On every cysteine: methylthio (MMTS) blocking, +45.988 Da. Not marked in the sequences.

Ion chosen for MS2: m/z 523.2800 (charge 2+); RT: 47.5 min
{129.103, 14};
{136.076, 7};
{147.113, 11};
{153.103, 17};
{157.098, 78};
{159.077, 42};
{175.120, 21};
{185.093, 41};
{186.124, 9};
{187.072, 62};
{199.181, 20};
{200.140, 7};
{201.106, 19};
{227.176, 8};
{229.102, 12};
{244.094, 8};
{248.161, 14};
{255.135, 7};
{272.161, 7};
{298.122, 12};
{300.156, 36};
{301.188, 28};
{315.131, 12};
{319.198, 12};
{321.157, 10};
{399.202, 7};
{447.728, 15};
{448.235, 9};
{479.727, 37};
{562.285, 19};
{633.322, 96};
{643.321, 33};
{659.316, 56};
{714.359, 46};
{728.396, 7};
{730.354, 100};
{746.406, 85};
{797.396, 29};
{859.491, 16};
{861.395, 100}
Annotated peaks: 147.11 y1, 248.16 y2, 319.20 y3, 562.29 y5, 633.32 y6, 746.41 y7, 859.49 y8, 187.07 b2, 300.16 b3, 129.10 y1-H2O, 301.19 y3-H2O, 728.40 y7-H2O, 159.08 a2, 272.16 a3, 315.13 internal-ANE
Ranking:
1) DALLANEATK (prob. 99%)
PTMs: none
Precursor mass error: +0.3 ppm
Explained intensity: 39%
Protein match: Annexin D1 (ANN1, Q9SYT0)
Protein's organism: Arabidopsis thaliana
Precursor neutral mass: 1044.545 Da

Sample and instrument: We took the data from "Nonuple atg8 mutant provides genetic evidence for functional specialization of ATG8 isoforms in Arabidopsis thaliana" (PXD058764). Sample: Arabidopsis thaliana. Sample details: strain: Col-0; material: seedlings, 7-day-old; extract: streptavidin pull-down of biotinylated proteins, on-bead trypsin digest. For digestion, trypsin was used. These are HCD spectra acquired on Orbitrap Exploris 480.